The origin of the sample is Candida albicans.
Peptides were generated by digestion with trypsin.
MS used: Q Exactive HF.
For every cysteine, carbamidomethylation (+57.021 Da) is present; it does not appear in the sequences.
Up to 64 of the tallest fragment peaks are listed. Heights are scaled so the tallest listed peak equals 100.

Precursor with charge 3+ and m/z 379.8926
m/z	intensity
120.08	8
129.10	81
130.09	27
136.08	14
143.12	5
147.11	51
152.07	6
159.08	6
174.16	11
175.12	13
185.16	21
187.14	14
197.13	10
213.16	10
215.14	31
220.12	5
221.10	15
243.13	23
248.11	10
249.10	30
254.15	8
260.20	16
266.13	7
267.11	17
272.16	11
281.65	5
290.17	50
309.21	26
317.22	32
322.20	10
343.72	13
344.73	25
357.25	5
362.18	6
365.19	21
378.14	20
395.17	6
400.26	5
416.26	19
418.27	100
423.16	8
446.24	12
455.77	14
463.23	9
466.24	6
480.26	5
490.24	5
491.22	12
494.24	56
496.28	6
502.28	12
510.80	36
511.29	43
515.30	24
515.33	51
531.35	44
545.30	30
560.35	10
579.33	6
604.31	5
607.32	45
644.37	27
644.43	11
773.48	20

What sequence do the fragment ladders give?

With a charge of 3+, the precursor at m/z 379.8926 amounts to 1136.656 Da as a neutral molecule.

y ladder, starting at 19.018 for water plus a proton, read from the C-terminus:
y1 147.11: +128.09 = K
y2 260.20: +113.09 = L/I
y3 317.22: +57.02 = G
y4 418.27: +101.05 = T
y5 531.35: +113.08 = L/I
y6 644.43: +113.08 = L/I
y7 773.48: +129.05 = E
From the final y ion to the whole peptide (MH+): 364.18 = residues left unassigned

b series from the N-terminal end, starting value H+ (1.007):
b ion 365.19: +364.18 = residues left unassigned
b ion 494.24: +129.05 = E
b ion 607.32: +113.08 = L/I

Result: <364.18>ELLTGLK, incomplete where a mass is shown. Each L may be isoleucine.

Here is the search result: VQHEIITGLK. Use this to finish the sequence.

VQH accounts for the 364.18 gap (calc. 364.186).
Whole peptide: calculated 1136.655 Da, measured 1136.656.

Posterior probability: 99%
Fragment ions: 129.10 y1-H2O | 130.09 y1-NH3 | 147.11 y1 | 159.08 internal TG | 187.14 internal IT-CO | 197.13 internal IT-H2O | 215.14 internal IT | 243.13 internal EI | 249.10 internal HE-H2O | 254.15 internal ITG-H2O | 260.20 y2 | 266.13 internal QH | 267.11 internal HE | 272.16 internal ITG | 317.22 y3 | 365.19 b3 | 395.17 internal QHE | 400.26 y4-H2O | 418.27 y4 | 455.77 y8^2 | 466.24 a4 | 494.24 b4 | 496.28 b9^2 | 510.80 y9-H2O^2 | 511.29 y9-NH3^2 | 531.35 y5 | 579.33 a5 | 607.32 b5 | 644.43 y6 | 773.48 y7